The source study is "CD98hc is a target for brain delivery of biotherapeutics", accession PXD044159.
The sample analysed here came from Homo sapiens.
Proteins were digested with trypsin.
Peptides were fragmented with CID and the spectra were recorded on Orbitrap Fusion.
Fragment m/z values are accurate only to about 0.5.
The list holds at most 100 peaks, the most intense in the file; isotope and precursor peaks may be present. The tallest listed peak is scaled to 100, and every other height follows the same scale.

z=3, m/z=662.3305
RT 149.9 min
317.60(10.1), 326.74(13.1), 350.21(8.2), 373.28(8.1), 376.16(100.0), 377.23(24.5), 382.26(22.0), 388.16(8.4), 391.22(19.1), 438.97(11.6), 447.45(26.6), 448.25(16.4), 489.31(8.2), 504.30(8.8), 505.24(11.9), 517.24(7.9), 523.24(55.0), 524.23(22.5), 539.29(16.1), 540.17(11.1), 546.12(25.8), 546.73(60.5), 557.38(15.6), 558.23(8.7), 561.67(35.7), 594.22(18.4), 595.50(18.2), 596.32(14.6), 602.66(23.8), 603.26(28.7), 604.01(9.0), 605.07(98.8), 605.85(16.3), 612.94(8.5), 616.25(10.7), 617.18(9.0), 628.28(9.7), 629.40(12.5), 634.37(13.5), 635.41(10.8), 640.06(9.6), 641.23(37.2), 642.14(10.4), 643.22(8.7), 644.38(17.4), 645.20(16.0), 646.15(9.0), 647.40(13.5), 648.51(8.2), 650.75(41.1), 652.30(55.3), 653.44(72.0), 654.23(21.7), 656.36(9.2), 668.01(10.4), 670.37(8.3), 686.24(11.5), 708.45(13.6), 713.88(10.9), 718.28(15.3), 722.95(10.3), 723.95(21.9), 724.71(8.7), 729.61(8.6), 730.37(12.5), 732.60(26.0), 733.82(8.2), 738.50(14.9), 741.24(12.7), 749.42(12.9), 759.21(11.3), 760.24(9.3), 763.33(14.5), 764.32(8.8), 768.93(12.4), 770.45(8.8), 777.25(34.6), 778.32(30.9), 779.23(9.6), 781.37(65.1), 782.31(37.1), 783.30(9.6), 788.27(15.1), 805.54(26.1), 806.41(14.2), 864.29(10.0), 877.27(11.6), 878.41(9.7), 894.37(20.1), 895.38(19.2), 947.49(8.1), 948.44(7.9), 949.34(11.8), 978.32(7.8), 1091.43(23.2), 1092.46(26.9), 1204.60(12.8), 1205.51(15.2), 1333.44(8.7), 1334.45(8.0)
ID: C(cam)SDSTLLSNLLEEM(ox)K(tmt) (near certain, 99%)
Molecular formula: C79[13C]4H142N19[15N]O31S2 | Matched intensity: 39% | Backbone bonds with an ion: 8 of 14 | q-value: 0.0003 | From protein: AP-3 complex subunit delta-1 (AP3D1, O14617) | Protein positions: 1133-1147
Peak labels: {"376.16": "y1", "523.24": "y2", "652.30": "y3", "781.37": "y4", "894.37": "y5", "561.67": "y7^2", "605.07": "y8^2", "777.25": "b7", "864.29": "b8", "978.32": "b9", "1091.43": "b10", "546.73": "b10^2", "1204.60": "b11", "602.66": "b11^2", "805.54": "b14^2", "505.24": "y2-H2O", "763.33": "y4-H2O", "377.23": "y1 13C", "524.23": "y2 13C", "782.31": "y4 13C"}